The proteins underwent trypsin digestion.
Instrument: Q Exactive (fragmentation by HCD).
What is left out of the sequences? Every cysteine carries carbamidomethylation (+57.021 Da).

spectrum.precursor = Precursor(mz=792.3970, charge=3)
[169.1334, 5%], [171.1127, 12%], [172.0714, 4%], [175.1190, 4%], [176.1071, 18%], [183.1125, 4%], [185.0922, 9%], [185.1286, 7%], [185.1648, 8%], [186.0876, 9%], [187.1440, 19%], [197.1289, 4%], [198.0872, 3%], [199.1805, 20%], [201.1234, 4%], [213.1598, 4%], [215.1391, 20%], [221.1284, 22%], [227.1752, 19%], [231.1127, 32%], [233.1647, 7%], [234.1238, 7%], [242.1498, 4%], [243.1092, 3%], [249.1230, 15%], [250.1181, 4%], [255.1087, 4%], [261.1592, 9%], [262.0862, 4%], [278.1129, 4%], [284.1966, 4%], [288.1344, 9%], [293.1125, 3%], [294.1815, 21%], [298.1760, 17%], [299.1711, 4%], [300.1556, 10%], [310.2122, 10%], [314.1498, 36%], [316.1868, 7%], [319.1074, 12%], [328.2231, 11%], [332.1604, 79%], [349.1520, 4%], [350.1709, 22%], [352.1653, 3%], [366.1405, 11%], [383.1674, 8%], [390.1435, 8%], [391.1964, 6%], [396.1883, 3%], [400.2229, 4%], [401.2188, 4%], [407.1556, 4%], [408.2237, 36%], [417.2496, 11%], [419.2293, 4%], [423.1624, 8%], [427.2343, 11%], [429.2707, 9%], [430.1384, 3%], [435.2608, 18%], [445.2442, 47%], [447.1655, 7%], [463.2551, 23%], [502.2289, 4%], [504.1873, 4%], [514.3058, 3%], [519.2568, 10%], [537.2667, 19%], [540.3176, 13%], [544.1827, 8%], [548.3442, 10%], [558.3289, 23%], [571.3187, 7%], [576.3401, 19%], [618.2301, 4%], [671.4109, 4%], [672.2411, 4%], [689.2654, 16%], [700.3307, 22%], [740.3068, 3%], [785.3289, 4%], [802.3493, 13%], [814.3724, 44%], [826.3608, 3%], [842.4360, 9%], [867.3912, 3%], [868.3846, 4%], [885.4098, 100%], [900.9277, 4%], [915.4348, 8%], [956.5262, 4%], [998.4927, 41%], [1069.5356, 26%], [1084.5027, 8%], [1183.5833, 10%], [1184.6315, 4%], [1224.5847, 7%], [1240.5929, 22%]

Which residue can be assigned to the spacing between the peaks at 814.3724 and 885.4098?
Observed difference: 71.0374. Matching residue: alanine (A). Residue mass: 71.0371.

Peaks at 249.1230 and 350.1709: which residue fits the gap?
The two peaks differ by 101.0479; this matches threonine (T), residue mass 101.0477.

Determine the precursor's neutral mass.
Computed: 2374.169 Da. Method: (m/z − 1.00728) × 3.

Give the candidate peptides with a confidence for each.
1. FTTIIIGAGNM(ox)GNALANYENFK, probability 0.99

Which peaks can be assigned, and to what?
171.1127 = internal IG; 172.0714 = internal GN; 185.1286 = internal AL; 186.0876 = internal NA; 187.1440 = internal TI-CO; 197.1289 = internal TI-H2O; 199.1805 = internal II-CO; 215.1391 = internal TI; 221.1284 = a2; 227.1752 = internal II; 231.1127 = b2-H2O; 242.1498 = internal IGA; 243.1092 = internal AGN; 249.1230 = b2; 250.1181 = internal NY-CO; 262.0862 = internal NM(ox); 278.1129 = internal NY; 284.1966 = internal IIG; 293.1125 = internal YE; 294.1815 = y2; 298.1760 = internal TTI-H2O; 299.1711 = internal NAL; 310.2122 = internal TII-H2O; 316.1868 = internal TTI; 319.1074 = internal GNM(ox); 328.2231 = internal TII; 332.1604 = b3-H2O; 349.1520 = internal ANY; 350.1709 = b3; 390.1435 = internal AGNM(ox); 391.1964 = y3-NH3; 407.1556 = internal NYE; 408.2237 = y3; 429.2707 = internal TTII; 435.2608 = a4; 445.2442 = b4-H2O; 463.2551 = b4; 519.2568 = y4-H2O; 537.2667 = y4; 548.3442 = a5; 558.3289 = b5-H2O; 576.3401 = b5; 671.4109 = b6-H2O; 700.3307 = y5; 814.3724 = y6; 867.3912 = y7-H2O; 868.3846 = y7-NH3; 885.4098 = y7; 998.4927 = y8; 1069.5356 = y9; 1183.5833 = y10; 1240.5929 = y11

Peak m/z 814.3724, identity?
m/z: 814.3724 | Ion: y6 | Description: the last 6 residues (NYENFK), charge 1+

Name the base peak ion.
Identity of m/z 885.4098: y7 - the last 7 residues (ANYENFK), charge 1+.